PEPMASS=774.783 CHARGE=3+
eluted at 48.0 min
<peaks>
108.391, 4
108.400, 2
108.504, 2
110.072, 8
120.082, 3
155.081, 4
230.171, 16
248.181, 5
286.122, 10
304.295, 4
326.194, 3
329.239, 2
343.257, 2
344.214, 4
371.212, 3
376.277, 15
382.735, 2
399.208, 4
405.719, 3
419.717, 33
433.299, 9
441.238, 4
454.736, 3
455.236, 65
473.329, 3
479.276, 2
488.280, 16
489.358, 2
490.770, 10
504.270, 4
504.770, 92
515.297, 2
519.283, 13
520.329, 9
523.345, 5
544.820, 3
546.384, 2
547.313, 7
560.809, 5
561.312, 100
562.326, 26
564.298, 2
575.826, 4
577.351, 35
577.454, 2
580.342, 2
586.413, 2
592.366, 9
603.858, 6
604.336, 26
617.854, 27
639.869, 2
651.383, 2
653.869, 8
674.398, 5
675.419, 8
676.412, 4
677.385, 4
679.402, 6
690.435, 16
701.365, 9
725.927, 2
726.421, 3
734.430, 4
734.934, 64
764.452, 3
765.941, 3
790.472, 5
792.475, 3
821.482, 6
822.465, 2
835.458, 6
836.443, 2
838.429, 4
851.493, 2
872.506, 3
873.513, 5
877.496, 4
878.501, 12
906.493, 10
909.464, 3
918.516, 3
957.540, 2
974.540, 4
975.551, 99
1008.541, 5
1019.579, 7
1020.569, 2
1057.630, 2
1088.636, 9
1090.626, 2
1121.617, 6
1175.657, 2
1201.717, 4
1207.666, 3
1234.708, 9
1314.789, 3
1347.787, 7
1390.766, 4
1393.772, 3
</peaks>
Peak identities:
- y(1), 376.28
- y(2), 433.30
- y(3), 520.33
- y(4), 577.35
- y(5), 690.44
- y(6), 821.48
- y(7), 878.50
- y(8), 975.55
- y(8)^2+, 488.28
- y(9), 1088.64
- y(9)^2+, 544.82
- y(10), 1201.72
- b(1), 329.24
- b(5), 701.37
- b(6), 838.43
- b(6)^2+, 419.72
- b(7), 909.46
- b(7)^2+, 455.24
- b(8), 1008.54
- b(8)^2+, 504.77
- b(9), 1121.62
- b(9)^2+, 561.31
- b(10), 1234.71
- b(10)^2+, 617.85
- b(11), 1347.79
- b(11)^2+, 674.40
- y(8)-H2O, 957.54
- y(8)-H2O^2+, 479.28
- int(PG), 155.08
- int(PGM), 286.12
- int(LPGM), 399.21
- imm. H, 110.07
- intact tag, 230.17
Peptide candidates:
#1 [+229.1629]-VGEGEHAVLLLPGMLGSGK[+229.1629] - 99%
Modifications: a TMT 6/10/11-plex tag on the N-terminus and a TMT 6/10/11-plex tag on K19
Chemical formula: C98[13C]8H178N24[15N]2O29S
Calculated monoisotopic mass: 2321.3183 Da
Intensity explained: 64%
Bonds covered: 15 of 18
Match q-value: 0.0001
From protein: Biphenyl hydrolase like (Bphl, F7FBS0)
Residues whose order the peaks leave open: G2-E5

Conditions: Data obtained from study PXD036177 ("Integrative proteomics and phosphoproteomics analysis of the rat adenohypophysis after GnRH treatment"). The origin of the sample is Rattus norvegicus. Conditions of this sample: material: adenohypophysis; multiplexed conditions: negative control and GnRH (gonadorelin) treated. The digestion used trypsin. Fragment spectra were generated by HCD and measured on Q Exactive HF.